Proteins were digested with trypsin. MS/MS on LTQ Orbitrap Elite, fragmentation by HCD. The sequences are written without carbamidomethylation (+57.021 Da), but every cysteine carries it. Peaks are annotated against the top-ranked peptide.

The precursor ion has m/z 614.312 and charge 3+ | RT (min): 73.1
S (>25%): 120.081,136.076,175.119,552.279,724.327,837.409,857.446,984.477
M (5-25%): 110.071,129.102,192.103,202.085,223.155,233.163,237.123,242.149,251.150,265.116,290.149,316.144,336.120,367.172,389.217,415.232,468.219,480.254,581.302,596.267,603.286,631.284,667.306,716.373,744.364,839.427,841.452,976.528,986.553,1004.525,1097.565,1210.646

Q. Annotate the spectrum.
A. y1 175.119, y2 290.149, y3 389.217, y4 552.279, y5 667.306, y6 724.327, y7 837.409, y8 984.477, y9 1097.565, y10 1210.646, y14(2+) 839.427, b2 265.116, b5 631.284, b5(2+) 316.144, b6 744.364, b7 857.446, b8 1004.525, a2 237.123, a5 603.286, a6 716.373, a8 976.528, int HL-CO 223.155, int HL 251.150, int GDY 336.120, int TQH 367.172, int TTQH 468.219, int TQHL 480.254, imm(H) 110.071, imm(F) 120.081, imm(Y) 136.076

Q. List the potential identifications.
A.
1. YTTQHLLFLGDYVDR: high, 99%

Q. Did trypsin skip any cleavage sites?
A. None were missed.